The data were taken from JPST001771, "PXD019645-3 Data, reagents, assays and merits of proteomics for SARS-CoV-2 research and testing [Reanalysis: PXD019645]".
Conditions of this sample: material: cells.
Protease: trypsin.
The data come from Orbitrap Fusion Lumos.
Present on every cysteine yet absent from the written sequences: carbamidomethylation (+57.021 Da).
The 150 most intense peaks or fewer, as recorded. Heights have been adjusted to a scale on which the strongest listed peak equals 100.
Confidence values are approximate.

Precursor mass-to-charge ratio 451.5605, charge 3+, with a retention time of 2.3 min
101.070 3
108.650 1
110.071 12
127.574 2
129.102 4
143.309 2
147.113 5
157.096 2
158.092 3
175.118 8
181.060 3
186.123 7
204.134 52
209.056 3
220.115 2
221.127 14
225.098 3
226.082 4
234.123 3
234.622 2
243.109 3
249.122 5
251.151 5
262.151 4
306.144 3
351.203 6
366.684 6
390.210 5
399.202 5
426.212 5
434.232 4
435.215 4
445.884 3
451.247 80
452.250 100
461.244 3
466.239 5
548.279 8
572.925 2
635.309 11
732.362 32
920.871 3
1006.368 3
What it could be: {"QNQLHPSSAQSR": "confident"}
PTMs: none
Matched intensity: 29%
Precursor neutral mass: 1351.660 Da
Ion assignments:
a1+ 101.070
immonium H 110.071
y1-NH3+ 158.092
y1+ 175.118
b2-H2O+ 225.098
b2-NH3+ 226.082
b2+ 243.109
int LH 251.151
y2+ 262.151
y7++ 366.684
y3+ 390.210
y8-H2O++ 426.212
y8++ 435.215
precursor-NH3+++ 445.884
y4+ 461.244
b4-H2O+ 466.239
y5+ 548.279
y6+ 635.309
y7+ 732.362